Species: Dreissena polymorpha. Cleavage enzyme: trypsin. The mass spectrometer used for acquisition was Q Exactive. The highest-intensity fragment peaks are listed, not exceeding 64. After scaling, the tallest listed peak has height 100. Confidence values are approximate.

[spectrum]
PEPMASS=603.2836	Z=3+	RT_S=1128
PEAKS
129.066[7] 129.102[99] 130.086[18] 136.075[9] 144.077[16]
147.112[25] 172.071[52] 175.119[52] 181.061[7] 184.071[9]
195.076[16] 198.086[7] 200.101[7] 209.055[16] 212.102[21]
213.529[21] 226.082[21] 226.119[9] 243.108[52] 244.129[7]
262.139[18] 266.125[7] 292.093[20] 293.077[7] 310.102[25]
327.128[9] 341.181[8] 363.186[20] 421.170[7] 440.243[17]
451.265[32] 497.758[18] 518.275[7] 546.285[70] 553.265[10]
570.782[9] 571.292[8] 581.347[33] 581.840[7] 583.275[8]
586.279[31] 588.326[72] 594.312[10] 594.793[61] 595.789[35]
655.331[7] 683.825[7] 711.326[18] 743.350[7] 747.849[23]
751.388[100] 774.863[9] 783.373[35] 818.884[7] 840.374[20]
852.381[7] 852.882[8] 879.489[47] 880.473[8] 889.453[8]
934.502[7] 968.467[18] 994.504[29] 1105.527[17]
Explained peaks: y1+ +K at 147.112 | y2+ +D at 262.139 | y3+ +T at 363.186 | y5+ +GY at 583.275 | y6+ +Q at 711.326 | y9+ +HKE at 1105.527 | y9++ at 553.265 | y11++ +FN at 683.825 | y13++ +GA at 747.849 | y14++ +A at 783.373 | y15++ +A at 818.884 | b2+ +NG at 172.071 | b3+ +A at 243.108 | b9+ at 840.374 | b10+ +K at 968.467 | y1-H2O+ at 129.102 | y1-NH3+ at 130.086 | y2-H2O+ at 244.129 | y14-NH3++ at 774.863 | b3-NH3+ at 226.082 | a2+ at 144.077 | int. GAA at 200.101 | imm. Y at 136.075
Peptide candidates: {"NGAAGAFNHKEQGYTDK": "99%"}
Mods: none
Molecular formula: C77H114N24O27
Monoisotopic mass: 1806.8285 Da
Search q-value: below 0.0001
Protein match: Enoyl reductase (ER) domain-containing protein (DPMN_156160, A0A9D4FQ72)
Protein positions: 193-209
Residues the ladder does not order: N1-G2, G5-A6, F7-N8, G13-Y14